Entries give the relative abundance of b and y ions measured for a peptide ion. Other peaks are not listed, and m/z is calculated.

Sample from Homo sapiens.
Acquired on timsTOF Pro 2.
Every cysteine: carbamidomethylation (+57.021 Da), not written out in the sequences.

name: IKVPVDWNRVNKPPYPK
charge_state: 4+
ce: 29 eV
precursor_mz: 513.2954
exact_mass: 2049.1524
mz: [242.186, 244.166, 301.171, 341.255, 407.229, 438.307, 504.282, 549.825, 601.334, 606.846, 652.403, 699.886, 725.420, 729.429, 757.399, 773.946, 806.933, 838.482, 843.472, 855.460, 904.994, 942.541, 1098.642, 1212.685, 1513.791]
intensity: [183, 451, 215, 288, 195, 126, 479, 144, 566, 345, 95, 615, 205, 128, 727, 215, 822, 203, 112, 999, 120, 20, 156, 179, 43]
label: ["b2", "y2", "y5++", "b3", "y3", "b4", "y4", "y9++", "y5", "y10++", "b6", "y11++", "b12++", "y6", "y12++", "b13++", "y13++", "b7", "y7", "y14++", "y15++", "y8", "y9", "y10", "y12"]

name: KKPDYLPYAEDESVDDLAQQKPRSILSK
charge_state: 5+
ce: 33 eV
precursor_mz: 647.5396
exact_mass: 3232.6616
mz: [234.145, 257.197, 347.229, 421.742, 469.277, 538.792, 547.345, 592.859, 628.378, 632.340, 684.920, 725.348, 742.433, 745.424, 799.947, 800.499, 842.477, 849.481, 892.997, 928.594, 957.518, 1005.540, 1015.032, 1056.652, 1076.578, 1079.553, 1115.072, 1184.711, 1196.603, 1255.748, 1368.832]
intensity: [401, 647, 401, 999, 485, 281, 823, 816, 732, 781, 950, 788, 134, 429, 774, 689, 542, 63, 373, 506, 894, 760, 767, 415, 183, 535, 725, 556, 661, 380, 148]
label: ["y2", "b2", "y3", "b7++", "b4", "b9++", "y5", "y10++", "y11++", "b5", "y12++", "b12++", "y13++", "b6", "y14++", "y7", "b7", "y15++", "y16++", "y8", "y17++", "b8", "y18++", "y9", "b9", "y19++", "y20++", "y10", "y21++", "y11", "y12"]

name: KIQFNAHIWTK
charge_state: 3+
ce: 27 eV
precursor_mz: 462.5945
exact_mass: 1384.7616
mz: [242.186, 248.160, 420.230, 434.240, 435.235, 508.769, 517.313, 547.324, 629.341, 684.383, 702.393, 755.420, 839.452, 952.536, 1016.531]
intensity: [949, 661, 963, 546, 870, 704, 769, 819, 999, 834, 65, 467, 755, 618, 309]
label: ["b2", "y2", "b7++", "y3", "y7++", "y8++", "b4", "y4", "y10++", "y5", "b6", "y6", "b7", "b8", "y8"]